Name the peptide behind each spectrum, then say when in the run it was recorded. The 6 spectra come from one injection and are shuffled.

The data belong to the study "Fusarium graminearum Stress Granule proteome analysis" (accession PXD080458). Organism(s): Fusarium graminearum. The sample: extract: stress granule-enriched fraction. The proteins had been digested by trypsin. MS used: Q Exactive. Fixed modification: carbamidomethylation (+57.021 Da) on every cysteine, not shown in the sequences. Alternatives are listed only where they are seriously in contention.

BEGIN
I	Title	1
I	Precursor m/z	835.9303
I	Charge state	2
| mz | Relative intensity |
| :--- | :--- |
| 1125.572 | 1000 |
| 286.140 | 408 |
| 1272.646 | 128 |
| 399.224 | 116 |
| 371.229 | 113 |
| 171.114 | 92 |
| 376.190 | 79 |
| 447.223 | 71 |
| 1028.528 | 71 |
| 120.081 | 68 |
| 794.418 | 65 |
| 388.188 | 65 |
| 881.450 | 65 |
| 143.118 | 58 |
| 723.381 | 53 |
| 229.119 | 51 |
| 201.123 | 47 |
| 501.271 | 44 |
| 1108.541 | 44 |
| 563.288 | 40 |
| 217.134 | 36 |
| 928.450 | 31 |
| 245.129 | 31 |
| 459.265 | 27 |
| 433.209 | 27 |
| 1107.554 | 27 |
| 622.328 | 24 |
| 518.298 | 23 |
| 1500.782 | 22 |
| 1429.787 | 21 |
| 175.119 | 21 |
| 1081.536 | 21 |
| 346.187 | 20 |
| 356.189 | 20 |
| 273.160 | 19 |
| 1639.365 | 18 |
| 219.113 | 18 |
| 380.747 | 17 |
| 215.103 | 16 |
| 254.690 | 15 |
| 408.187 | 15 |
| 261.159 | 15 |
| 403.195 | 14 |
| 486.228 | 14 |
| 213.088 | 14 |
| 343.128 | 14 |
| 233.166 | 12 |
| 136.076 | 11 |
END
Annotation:
| m/z | ion |
|---|---|
| 120.081 | immonium F |
| 136.076 | immonium Y |
| 143.118 | a2 |
| 171.114 | b2 |
| 175.119 | y1 |
| 201.123 | int. DL-CO |
| 215.103 | int. VD |
| 217.134 | int. FP-CO |
| 229.119 | int. DL |
| 233.166 | int. LF-CO |
| 245.129 | int. FP |
| 261.159 | int. LF |
| 286.140 | b3 |
| 346.187 | y3 |
| 371.229 | a4 |
| 376.190 | int. DLF |
| 399.224 | b4 |
| 459.265 | y4 |
| 563.288 | y10 2+ |
| 622.328 | y5 |
| 723.381 | y6 |
| 794.418 | y7 |
| 881.450 | y8 |
| 1028.528 | y9 |
| 1107.554 | y10-H2O |
| 1108.541 | y10-NH3 |
| 1125.572 | y10 |
| 1272.646 | y11 |
Matches: {"AVDLFPFSATYLGNR": 0.99}
Retention time: 63.2 min

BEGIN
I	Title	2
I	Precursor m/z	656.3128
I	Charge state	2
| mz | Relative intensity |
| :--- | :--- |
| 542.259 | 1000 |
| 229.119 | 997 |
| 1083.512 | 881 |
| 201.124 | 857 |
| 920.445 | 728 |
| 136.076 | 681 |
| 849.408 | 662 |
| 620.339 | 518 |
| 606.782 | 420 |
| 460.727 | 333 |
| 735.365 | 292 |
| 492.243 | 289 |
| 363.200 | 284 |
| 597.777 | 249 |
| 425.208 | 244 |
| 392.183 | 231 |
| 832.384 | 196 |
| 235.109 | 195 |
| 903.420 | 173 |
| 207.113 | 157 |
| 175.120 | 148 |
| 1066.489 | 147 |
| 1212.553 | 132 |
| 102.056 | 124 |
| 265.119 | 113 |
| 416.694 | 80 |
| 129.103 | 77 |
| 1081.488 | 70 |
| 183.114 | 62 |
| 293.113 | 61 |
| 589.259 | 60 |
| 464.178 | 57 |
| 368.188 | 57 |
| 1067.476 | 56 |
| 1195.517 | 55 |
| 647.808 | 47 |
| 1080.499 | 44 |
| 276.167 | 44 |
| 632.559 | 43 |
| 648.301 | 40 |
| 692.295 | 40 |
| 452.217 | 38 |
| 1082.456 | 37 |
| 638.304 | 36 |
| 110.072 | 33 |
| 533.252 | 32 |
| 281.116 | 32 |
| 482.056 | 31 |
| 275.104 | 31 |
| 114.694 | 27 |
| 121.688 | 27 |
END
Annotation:
| m/z | ion |
|---|---|
| 102.056 | immonium E |
| 136.076 | immonium Y |
| 175.120 | y1 |
| 201.124 | a2 |
| 207.113 | int. YA-CO |
| 229.119 | b2 |
| 235.109 | int. YA |
| 265.119 | int. EY-CO |
| 275.104 | int. EY-H2O |
| 276.167 | y2 |
| 293.113 | int. EY |
| 363.200 | y3 |
| 368.188 | y6 2+ |
| 392.183 | b3 |
| 416.694 | y7-NH3 2+ |
| 425.208 | y7 2+ |
| 452.217 | y8-NH3 2+ |
| 460.727 | y8 2+ |
| 464.178 | int. YAND |
| 492.243 | y4 |
| 533.252 | y9-H2O 2+ |
| 542.259 | y9 2+ |
| 597.777 | y10-H2O 2+ |
| 606.782 | y10 2+ |
| 620.339 | y5 |
| 647.808 | precursor-NH3 2+ |
| 692.295 | b6 |
| 735.365 | y6 |
| 832.384 | y7-NH3 |
| 849.408 | y7 |
| 903.420 | y8-NH3 |
| 920.445 | y8 |
| 1066.489 | y9-NH3 |
| 1083.512 | y9 |
| 1195.517 | y10-NH3 |
| 1212.553 | y10 |
Matches: {"VEYANDKESTR": 0.99}
Retention time: 11.3 min

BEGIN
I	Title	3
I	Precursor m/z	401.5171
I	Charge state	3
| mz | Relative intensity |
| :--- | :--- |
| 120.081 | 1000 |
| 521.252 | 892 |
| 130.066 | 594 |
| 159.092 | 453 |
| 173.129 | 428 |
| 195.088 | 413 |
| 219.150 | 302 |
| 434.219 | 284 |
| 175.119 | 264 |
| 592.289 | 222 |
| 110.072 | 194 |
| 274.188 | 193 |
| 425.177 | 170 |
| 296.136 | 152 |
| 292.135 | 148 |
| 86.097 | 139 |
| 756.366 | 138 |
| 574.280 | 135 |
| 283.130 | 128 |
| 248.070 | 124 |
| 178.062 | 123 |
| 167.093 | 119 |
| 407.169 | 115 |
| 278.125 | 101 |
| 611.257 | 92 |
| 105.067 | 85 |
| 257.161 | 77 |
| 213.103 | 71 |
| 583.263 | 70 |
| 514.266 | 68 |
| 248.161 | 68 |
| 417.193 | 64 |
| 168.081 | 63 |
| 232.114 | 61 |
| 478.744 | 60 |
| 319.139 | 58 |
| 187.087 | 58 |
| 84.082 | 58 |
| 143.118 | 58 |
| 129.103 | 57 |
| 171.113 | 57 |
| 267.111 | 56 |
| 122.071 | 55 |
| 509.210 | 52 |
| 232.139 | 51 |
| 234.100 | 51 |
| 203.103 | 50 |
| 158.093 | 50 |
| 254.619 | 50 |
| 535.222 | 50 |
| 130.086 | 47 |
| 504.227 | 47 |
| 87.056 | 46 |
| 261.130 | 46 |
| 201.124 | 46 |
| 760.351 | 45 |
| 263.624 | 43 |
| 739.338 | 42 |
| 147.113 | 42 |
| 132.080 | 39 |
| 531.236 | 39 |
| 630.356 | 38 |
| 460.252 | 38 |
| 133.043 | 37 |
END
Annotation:
| m/z | ion |
|---|---|
| 110.072 | immonium H |
| 133.043 | immonium C(cam) |
| 158.093 | y1-NH3 |
| 159.092 | immonium W |
| 167.093 | a2 |
| 175.119 | y1 |
| 195.088 | b2 |
| 248.070 | int. SC |
| 257.161 | y2-NH3 |
| 261.130 | y4 2+ |
| 274.188 | y2 |
| 278.125 | b3-H2O |
| 296.136 | b3 |
| 407.169 | b4-H2O |
| 417.193 | y3-NH3 |
| 425.177 | b4 |
| 434.219 | y3 |
| 504.227 | y4-NH3 |
| 521.252 | y4 |
| 574.280 | y5-H2O |
| 583.263 | a5 |
| 592.289 | y5 |
| 611.257 | b5 |
| 760.351 | y6-H2O |
Matches: {"GHTEWASCVR": 0.99}
Retention time: 21.8 min

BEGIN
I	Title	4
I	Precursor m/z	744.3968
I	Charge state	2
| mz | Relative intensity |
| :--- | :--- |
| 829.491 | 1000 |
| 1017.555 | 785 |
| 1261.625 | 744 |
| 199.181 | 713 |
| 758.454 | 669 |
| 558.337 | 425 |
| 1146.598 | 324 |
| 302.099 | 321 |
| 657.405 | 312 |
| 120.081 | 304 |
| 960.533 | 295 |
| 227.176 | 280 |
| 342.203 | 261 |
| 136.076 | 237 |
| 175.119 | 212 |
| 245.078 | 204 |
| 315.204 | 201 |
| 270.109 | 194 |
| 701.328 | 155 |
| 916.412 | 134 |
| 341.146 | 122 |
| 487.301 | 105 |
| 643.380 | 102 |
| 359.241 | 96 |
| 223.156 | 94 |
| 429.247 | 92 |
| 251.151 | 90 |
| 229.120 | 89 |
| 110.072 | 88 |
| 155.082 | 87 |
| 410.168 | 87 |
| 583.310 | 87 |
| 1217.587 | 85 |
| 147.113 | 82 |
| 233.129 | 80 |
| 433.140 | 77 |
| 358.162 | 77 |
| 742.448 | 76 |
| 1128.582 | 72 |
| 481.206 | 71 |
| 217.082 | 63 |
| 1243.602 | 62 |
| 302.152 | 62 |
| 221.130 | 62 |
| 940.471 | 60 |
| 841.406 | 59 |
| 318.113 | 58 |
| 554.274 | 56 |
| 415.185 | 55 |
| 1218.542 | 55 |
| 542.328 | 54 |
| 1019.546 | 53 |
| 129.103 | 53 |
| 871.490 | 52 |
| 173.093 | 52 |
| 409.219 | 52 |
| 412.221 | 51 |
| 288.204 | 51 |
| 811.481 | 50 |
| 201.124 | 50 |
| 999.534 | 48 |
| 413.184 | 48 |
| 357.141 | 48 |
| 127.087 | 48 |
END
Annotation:
| m/z | ion |
|---|---|
| 155.082 | int. AT-H2O |
| 173.093 | int. AT |
| 175.119 | y1 |
| 199.181 | a2 |
| 201.124 | int. TV |
| 217.082 | int. DE-CO |
| 227.176 | b2 |
| 229.120 | int. LD |
| 245.078 | int. DE |
| 288.204 | y2 |
| 302.099 | int. DEG |
| 318.113 | int. EGM |
| 342.203 | b3 |
| 358.162 | int. LDE |
| 359.241 | y3 |
| 415.185 | int. LDEG |
| 433.140 | int. DEGM |
| 487.301 | y4 |
| 558.337 | y5 |
| 657.405 | y6 |
| 758.454 | y7 |
| 811.481 | y8-H2O |
| 829.491 | y8 |
| 960.533 | y9 |
| 1017.555 | y10 |
| 1128.582 | y11-H2O |
| 1146.598 | y11 |
| 1261.625 | y12 |
Matches: {"LLDEGMATVAQAIR": 0.99}
Retention time: 49.9 min

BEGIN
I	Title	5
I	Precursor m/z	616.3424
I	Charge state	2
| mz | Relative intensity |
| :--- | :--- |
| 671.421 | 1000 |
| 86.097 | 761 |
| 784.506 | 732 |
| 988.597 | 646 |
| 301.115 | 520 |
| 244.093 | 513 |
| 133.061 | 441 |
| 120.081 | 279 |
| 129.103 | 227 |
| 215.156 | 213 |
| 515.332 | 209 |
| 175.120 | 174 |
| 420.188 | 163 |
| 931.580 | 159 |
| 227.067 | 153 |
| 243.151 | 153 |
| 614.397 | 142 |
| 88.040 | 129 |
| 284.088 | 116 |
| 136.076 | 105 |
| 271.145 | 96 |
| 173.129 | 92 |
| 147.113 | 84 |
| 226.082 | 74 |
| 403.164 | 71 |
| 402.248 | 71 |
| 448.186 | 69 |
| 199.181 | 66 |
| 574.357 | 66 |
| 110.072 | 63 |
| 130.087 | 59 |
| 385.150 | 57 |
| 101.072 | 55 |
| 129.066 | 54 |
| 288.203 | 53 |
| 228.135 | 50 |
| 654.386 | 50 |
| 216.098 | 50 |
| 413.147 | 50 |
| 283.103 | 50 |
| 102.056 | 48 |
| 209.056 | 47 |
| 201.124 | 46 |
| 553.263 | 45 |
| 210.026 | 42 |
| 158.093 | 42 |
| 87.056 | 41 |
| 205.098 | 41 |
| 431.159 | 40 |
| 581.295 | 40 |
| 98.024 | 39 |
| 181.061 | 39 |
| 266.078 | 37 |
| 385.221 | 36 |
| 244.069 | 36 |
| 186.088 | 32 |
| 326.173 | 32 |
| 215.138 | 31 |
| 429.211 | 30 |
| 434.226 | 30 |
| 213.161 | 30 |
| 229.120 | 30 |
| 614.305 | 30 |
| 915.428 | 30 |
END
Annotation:
| m/z | ion |
|---|---|
| 86.097 | immonium L/I |
| 87.056 | immonium N |
| 88.040 | a1 |
| 101.072 | immonium Q |
| 120.081 | immonium F |
| 158.093 | y1-NH3 |
| 175.120 | y1 |
| 186.088 | int. QG |
| 205.098 | int. GF |
| 213.161 | int. VI |
| 216.098 | a2 |
| 226.082 | b2-H2O |
| 227.067 | b2-NH3 |
| 228.135 | int. IN |
| 244.093 | b2 |
| 283.103 | b3-H2O |
| 284.088 | b3-NH3 |
| 288.203 | y2 |
| 301.115 | b3 |
| 385.221 | y3-NH3 |
| 402.248 | y3 |
| 420.188 | a4 |
| 431.159 | b4-NH3 |
| 448.186 | b4 |
| 515.332 | y4 |
| 614.397 | y5 |
| 671.421 | y6 |
| 784.506 | y7 |
| 931.580 | y8 |
| 988.597 | y9 |
Matches: {"DQGFLGVINIR": 0.99}
Retention time: 57.1 min

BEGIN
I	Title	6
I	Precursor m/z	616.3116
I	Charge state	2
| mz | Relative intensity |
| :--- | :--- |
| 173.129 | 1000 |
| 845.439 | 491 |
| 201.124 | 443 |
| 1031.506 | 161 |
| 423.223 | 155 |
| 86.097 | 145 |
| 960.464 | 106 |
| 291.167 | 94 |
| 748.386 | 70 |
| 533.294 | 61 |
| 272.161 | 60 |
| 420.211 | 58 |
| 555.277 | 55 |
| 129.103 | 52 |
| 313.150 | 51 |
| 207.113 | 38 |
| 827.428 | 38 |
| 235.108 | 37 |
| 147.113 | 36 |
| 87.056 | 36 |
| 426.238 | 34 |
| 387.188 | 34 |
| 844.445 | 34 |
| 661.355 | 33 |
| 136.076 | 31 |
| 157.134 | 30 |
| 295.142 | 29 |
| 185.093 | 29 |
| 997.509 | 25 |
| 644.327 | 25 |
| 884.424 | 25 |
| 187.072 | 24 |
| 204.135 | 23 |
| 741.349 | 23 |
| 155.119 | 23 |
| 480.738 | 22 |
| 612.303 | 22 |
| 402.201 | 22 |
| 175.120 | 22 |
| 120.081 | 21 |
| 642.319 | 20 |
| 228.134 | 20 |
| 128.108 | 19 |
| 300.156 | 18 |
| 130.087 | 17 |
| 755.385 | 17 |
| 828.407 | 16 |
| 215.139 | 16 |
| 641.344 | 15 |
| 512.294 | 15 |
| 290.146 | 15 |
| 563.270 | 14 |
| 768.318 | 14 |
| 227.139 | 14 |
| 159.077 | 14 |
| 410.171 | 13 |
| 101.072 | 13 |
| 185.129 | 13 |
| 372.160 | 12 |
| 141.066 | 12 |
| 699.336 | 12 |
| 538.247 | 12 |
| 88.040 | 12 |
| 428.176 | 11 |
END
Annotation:
| m/z | ion |
|---|---|
| 86.097 | immonium L/I |
| 88.040 | immonium D |
| 101.072 | immonium Q |
| 129.103 | y1-H2O |
| 130.087 | y1-NH3 |
| 147.113 | y1 |
| 157.134 | int. LA-CO |
| 159.077 | int. AD-CO |
| 173.129 | a2 |
| 185.093 | int. PS |
| 185.129 | int. LA |
| 187.072 | int. AD |
| 201.124 | b2 |
| 204.135 | y2 |
| 272.161 | b3 |
| 291.167 | y3 |
| 295.142 | int. PSQ-H2O |
| 300.156 | int. LAD |
| 313.150 | int. PSQ |
| 387.188 | b4 |
| 402.201 | y4-H2O |
| 420.211 | y4 |
| 423.223 | y8 2+ |
| 426.238 | int. PSQL |
| 428.176 | int. DPSQ |
| 480.738 | y9 2+ |
| 533.294 | y5 |
| 555.277 | int. PSQLE |
| 644.327 | y6-NH3 |
| 661.355 | y6 |
| 699.336 | b7 |
| 748.386 | y7 |
| 827.428 | y8-H2O |
| 828.407 | y8-NH3 |
| 845.439 | y8 |
| 960.464 | y9 |
| 1031.506 | y10 |
Matches: {"SLADPSQLESGK": 0.99}
Retention time: 29.2 min